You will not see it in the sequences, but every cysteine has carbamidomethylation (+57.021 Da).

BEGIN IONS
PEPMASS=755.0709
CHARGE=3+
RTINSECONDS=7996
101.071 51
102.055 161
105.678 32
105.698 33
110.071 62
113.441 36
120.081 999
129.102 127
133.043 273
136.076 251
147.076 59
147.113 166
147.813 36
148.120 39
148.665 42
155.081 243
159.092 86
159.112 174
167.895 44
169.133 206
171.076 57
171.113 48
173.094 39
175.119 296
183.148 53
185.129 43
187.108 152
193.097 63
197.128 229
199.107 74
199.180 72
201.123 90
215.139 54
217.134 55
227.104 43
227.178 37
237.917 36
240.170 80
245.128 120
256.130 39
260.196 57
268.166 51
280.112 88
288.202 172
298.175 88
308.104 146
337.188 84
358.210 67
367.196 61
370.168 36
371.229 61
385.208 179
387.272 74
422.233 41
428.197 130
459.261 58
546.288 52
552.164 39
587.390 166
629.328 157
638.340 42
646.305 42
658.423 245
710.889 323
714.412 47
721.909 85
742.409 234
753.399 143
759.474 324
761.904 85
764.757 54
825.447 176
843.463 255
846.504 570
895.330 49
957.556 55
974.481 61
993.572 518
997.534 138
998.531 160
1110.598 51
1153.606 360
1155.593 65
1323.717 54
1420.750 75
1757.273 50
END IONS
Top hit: PVTSPFITPGICFSTASLVLR (firm)
PTMs: only the fixed ones; Chemical formula: C104H167N25O29S; Calculated mass: 2262.2082 Da; Cleavages seen: 17 of 20; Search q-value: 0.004; Observed mass: 2262.191 Da; Order not shown by the fragments: P1-V2, P5-F6, S17-L18
Annotated peaks: 120.081 (imm F), 133.043 (imm C(cam)), 155.081 (internal PG), 169.133 (a2), 171.113 (internal GI), 173.094 (internal TA), 175.119 (y1), 197.128 (b2), 199.107 (internal TP), 201.123 (internal VT), 215.139 (internal IT), 217.134 (internal PF-CO), 245.128 (internal PF), 256.130 (internal TPG), 268.166 (internal PGI), 280.112 (internal CF-CO), 288.202 (y2), 298.175 (b3), 308.104 (internal CF), 358.210 (internal PFI), 367.196 (b4-H2O), 371.229 (y7-H2O 2+), 385.208 (b4), 387.272 (y3), 428.197 (internal PGIC), 459.261 (internal PFIT), 587.390 (y5), 629.328 (b6), 658.423 (y6), 710.889 (y13 2+), 742.409 (b7), 759.474 (y7), 825.447 (b8-H2O), 843.463 (b8), 846.504 (y8), 993.572 (y9), 997.534 (b10), 998.531 (b10 13C), 1153.606 (y10), 1323.717 (y12), 1420.750 (y13)

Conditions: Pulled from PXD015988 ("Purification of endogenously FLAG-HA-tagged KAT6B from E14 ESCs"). organism=Mus musculus. Sample details: strain: E14 embryonic stem cells; material: nuclear extract; genotype: endogenous N-terminal FLAG-HA-tagged Kat6b; treatment: FLAG affinity purification, bait KAT6B; extract: anti-FLAG pull-down eluate, in-gel trypsin digest. The peptides come from proteins digested with trypsin. Mass spectrometer Orbitrap Fusion Lumos, fragmentation HCD.